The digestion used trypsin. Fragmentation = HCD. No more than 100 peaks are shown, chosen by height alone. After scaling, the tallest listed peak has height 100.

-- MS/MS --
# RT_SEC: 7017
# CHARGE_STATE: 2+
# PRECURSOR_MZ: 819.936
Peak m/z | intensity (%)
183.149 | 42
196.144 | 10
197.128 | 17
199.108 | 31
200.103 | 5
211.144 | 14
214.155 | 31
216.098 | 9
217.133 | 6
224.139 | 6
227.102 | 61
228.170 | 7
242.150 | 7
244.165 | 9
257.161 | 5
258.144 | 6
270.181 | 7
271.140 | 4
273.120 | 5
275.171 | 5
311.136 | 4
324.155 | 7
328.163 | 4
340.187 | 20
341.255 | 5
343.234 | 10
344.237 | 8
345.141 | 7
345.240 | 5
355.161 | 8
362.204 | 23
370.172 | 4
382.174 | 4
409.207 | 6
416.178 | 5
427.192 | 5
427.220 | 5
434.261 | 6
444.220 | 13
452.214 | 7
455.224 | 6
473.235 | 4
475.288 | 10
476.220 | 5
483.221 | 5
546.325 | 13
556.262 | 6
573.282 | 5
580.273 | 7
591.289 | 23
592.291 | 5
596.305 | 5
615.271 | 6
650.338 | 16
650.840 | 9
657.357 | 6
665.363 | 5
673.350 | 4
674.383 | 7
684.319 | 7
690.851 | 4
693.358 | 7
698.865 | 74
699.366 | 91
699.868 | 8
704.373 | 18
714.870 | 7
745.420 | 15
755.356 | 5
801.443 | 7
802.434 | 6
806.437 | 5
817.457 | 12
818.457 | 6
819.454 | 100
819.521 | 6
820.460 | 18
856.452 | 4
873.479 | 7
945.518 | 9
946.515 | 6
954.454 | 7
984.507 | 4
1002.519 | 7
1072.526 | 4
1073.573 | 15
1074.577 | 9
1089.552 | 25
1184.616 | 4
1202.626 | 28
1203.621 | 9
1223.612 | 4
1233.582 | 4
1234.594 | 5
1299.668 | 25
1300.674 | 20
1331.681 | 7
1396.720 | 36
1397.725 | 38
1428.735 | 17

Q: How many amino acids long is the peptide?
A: 15 amino acid residues.

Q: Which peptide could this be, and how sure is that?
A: PLPELSEQAQALSQK
Chance of being right: 98%

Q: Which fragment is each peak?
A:
275.171  y2
362.204  y3
475.288  y4
546.325  y5
674.383  y6
745.420  y7
873.479  y8
1002.519  y9
1089.552  y10
1331.681  y12
1428.735  y13
714.870  y13^2
211.144  b2
257.161  y2-H2O
258.144  y2-NH3
657.357  y6-NH3
856.452  y8-NH3
984.507  y9-H2O
1072.526  y10-NH3
1184.616  y11-H2O
183.149  a2
271.140  int AQA
328.163  int QAQ
340.187  int LPE
345.141  int SEQ
416.178  int SEQA
427.220  int PELS
556.262  int PELSE
684.319  int PELSEQ